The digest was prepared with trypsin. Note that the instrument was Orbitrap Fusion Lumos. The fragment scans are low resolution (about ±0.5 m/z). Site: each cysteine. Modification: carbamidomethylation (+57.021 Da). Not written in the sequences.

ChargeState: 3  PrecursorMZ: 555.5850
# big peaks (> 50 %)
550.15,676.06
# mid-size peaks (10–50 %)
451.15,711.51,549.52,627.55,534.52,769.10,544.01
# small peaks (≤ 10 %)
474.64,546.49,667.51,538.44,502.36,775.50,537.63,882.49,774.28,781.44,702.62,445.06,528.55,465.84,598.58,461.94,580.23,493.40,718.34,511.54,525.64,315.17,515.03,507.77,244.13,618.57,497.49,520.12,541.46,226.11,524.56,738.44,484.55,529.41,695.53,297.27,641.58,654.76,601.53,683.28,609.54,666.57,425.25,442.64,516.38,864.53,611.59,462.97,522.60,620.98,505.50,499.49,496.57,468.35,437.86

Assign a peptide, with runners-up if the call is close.
QDAPGEHRGYEYSR
Reliability: very strong, 99%

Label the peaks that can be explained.
226.11 b(2)-H2O, 315.17 b(3), 451.15 y(11)+++ or b(5)-H2O, 474.64 b(9)++ or y(12)+++, 534.52 y(8)++, 549.52 p-H2O+++, 580.23 b(6)-H2O, 627.55 y(10)++, 676.06 y(11)++, 711.51 y(12)++, 769.10 y(13)++, 774.28 y(6)